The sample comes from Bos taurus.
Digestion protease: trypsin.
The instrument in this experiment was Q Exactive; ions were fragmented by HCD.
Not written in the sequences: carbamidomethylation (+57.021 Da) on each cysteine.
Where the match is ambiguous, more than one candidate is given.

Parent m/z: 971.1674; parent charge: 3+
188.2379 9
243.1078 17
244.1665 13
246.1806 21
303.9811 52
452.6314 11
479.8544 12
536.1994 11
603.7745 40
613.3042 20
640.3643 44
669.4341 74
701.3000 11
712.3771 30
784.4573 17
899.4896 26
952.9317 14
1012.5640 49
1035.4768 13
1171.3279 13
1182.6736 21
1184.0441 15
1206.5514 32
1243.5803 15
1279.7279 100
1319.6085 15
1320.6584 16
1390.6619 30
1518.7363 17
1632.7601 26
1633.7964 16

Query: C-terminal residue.
Lysine, K.

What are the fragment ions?
y2 +VK at 246.1806 | y6 at 669.4341 | y7 +D at 784.4573 | y8 +D at 899.4896 | y9 +L at 1012.5640 | y11 +GL at 1182.6736 | y12 +P at 1279.7279 | y12²⁺ at 640.3643 | b5 at 613.3042 | b6 +V at 712.3771 | b10 at 1206.5514 | b10²⁺ at 603.7745 | b11 +L at 1319.6085 | b12 +A at 1390.6619 | b13 +Q at 1518.7363 | b14 +N at 1632.7601 | int QN at 243.1078

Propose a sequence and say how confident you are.
FSQHLVSYEDLAQNPGLLDDPNLVVK, 99%

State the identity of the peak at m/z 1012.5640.
Assignment for m/z 1012.5640: y9, i.e. the last 9 residues (LDDPNLVVK), charge 1+.

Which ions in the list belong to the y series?
y2, y6, y7, y8, y9, y11 and y12.

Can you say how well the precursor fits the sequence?
The deviation from the calculated m/z of 971.1661 is +1.4 ppm.